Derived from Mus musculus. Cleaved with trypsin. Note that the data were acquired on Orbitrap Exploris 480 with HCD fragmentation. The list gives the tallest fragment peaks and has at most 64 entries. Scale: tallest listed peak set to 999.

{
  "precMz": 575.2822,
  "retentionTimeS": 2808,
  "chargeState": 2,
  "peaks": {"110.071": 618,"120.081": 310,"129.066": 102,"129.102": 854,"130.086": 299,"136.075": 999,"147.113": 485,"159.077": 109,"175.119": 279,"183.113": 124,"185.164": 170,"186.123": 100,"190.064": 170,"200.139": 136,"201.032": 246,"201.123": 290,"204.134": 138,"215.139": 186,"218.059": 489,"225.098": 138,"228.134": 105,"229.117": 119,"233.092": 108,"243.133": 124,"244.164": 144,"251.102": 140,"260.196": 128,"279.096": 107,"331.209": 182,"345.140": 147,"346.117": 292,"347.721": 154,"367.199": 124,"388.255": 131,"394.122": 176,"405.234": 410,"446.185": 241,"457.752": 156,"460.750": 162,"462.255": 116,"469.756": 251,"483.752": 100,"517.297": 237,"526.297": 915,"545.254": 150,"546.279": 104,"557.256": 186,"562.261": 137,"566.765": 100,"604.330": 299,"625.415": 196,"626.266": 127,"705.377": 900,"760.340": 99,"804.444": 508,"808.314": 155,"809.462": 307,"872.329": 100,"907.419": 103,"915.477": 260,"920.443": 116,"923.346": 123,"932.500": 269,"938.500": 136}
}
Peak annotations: {"147.113": "y(1)", "260.196": "y(2)", "388.255": "y(3)", "517.297": "y(4)", "604.330": "y(5)", "705.377": "y(6)", "804.444": "y(7)", "932.500": "y(8)", "218.059": "b(2)", "346.117": "b(3)", "129.102": "y(1)-H2O", "130.086": "y(1)-NH3", "915.477": "y(8)-NH3", "457.752": "y(8)-H2O++", "190.064": "a(2)", "566.765": "precursor-NH3++", "345.140": "int. SEQ", "446.185": "int. TSEQ"}
Interpretation: GC(+57.02)QVTSEQIK (prob. 99%)
Error: +0.2 ppm
Bonds covered: 8 of 9
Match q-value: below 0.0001
Precursor neutral mass: 1148.550 Da
Order not fixed by the main ion series: G1-C2